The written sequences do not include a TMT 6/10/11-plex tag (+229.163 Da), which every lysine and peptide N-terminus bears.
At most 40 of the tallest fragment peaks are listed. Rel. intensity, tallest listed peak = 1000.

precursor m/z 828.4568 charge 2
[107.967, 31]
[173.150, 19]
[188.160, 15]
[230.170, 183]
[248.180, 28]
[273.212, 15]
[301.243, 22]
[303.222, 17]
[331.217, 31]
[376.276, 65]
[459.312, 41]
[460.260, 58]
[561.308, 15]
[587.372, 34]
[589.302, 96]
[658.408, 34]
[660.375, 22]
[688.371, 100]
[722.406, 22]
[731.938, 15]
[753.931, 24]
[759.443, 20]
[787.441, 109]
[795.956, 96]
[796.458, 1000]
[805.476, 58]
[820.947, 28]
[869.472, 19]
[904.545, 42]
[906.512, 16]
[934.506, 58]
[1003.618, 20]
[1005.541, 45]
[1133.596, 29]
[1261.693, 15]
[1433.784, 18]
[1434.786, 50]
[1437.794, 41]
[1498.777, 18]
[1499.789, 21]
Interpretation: TEEVVFAQM(ox)K (confident, 99%)
Modified residues: oxidation on M9; Calculated monoisotopic mass: 1654.9006 Da; Cleavages seen: 9 of 9; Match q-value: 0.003; Source protein: Triosephosphate isomerase (E2IQA7); Location: 139-148
Ions assigned: p-CH4SO²⁺ = 796.46, tag ion = 230.17, b5 = 787.44, b4 = 688.37, b3 = 589.30, y1 = 376.28, b6 = 934.51, b2 = 460.26, y5-CH4SO = 805.48, b7 = 1005.54, y6-CH4SO = 904.55, y2-CH4SO = 459.31, y4-CH4SO = 658.41, y3-CH4SO = 587.37, b1 = 331.22, b8 = 1133.60, a4 = 660.38, y4 = 722.41, y7-CH4SO = 1003.62, a5 = 759.44, y5 = 869.47, a1 = 303.22, a6 = 906.51, y9-CH4SO = 1261.69, a3 = 561.31

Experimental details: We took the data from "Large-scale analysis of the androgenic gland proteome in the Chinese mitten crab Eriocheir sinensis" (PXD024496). The biological material was derived from Eriocheir sinensis. The sample: material: androgenic gland. Peptides were generated by digestion with trypsin. The mass spectrometer used was Q Exactive HF, with HCD as the fragmentation method.